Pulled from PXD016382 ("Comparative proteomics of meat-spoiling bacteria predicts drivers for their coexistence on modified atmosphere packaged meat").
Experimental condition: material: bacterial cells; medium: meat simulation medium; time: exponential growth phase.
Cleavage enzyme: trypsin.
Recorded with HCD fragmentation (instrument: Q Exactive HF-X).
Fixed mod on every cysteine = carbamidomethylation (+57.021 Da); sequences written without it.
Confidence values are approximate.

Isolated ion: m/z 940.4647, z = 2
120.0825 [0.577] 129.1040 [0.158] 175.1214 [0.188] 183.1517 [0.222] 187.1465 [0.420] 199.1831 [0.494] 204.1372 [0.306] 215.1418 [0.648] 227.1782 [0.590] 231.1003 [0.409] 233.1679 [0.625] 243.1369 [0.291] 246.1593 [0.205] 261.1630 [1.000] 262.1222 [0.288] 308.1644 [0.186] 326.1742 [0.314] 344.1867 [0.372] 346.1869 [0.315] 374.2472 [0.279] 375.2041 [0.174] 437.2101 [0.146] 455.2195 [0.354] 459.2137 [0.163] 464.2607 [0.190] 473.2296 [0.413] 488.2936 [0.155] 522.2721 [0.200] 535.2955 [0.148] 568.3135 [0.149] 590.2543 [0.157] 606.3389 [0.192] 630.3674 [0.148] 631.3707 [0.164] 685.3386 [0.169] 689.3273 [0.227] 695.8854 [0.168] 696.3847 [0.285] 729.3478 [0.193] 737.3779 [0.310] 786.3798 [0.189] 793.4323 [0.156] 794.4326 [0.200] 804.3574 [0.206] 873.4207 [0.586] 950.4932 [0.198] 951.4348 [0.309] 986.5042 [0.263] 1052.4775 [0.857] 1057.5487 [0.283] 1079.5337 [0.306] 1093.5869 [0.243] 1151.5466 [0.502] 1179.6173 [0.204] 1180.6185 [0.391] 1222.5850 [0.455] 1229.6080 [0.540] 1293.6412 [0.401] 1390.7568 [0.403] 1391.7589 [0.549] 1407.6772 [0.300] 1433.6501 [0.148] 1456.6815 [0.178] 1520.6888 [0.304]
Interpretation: FLVSGM[Oxidation]GDALSTYFEAR, 99%
Mods: oxidation on M6 | Chemical formula: C84H126N20O27S | Mass error: +17.4 ppm | Explained intensity: 28% | Bonds covered: 13 of 16 | Protein: Glycerol dehydrogenase (RAK27_13715, A0AAW9K559) | Residues: 162-178 | Taxon: Carnobacterium maltaromaticum | Residues the ladder does not order: F1-L2, G5-M6, G7-D8
Ions assigned:
  120.0825 F immonium
  175.1214 y1
  233.1679 a2
  246.1593 y2
  261.1630 b2
  375.2041 y3
  522.2721 y4
  685.3386 y5
  786.3798 y6
  873.4207 y7
  986.5042 y8
  1057.5487 y9
  1229.6080 y11
  1433.6501 y13
  1456.6815 y14-CH4SO
  1520.6888 y14
Likely interfering peptide: LLFNPISGEIYGAQAVGK (2+, m/z 939.03): y2 204.1372, b2 227.1782, b3 374.2472, b4 488.2936, y7 630.3674, y8 793.4323, y12 1179.6173